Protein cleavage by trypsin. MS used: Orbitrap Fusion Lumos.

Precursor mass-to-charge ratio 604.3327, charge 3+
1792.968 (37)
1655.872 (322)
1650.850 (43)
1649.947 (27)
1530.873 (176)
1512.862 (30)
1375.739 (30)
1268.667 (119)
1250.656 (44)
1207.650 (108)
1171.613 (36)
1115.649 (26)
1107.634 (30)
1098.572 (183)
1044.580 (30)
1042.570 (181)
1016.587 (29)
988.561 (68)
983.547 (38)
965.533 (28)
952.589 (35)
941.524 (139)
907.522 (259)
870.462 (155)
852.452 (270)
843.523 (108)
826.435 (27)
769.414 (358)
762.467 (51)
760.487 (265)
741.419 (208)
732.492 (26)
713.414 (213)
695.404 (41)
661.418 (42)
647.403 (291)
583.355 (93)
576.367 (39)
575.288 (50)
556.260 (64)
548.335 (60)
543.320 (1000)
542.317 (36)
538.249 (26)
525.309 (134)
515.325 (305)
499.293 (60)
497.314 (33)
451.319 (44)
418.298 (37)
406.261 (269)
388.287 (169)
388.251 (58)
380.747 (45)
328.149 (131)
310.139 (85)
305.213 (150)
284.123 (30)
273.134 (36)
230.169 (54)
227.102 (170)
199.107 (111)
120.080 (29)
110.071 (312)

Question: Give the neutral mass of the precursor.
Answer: From (m/z − 1.00728) × 3 we get 1809.976 Da.

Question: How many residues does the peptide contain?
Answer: Length: 10 residues.

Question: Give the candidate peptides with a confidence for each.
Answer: {"(tmtpro)-THPETLDK(tmtpro)FD": "99%"}

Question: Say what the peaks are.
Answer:
110.071 imm H
120.080 imm F
199.107 int(PE-CO)
227.102 int(PE)
305.213 whole tag
310.139 int(PET-H2O)
328.149 int(PET)
406.261 b1
515.325 a2
525.309 b2-H2O
543.320 b2
548.335 int(DK(tmtpro))
556.260 int(PETLD)
661.418 int(LDK(tmtpro))
695.404 y3-H2O
713.414 y3
741.419 a4
762.467 int(TLDK(tmtpro))
769.414 b4
852.452 b5-H2O
870.462 b5
941.524 y5
965.533 b6-H2O
983.547 b6
988.561 int(PETLDK(tmtpro))
1042.570 y6
1098.572 b7
1171.613 y7
1250.656 y8-H2O
1268.667 y8
1512.862 b8-H2O
1530.873 b8

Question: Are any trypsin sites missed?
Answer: 1 found, after K8.

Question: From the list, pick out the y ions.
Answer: y3, y5, y6, y7 and y8.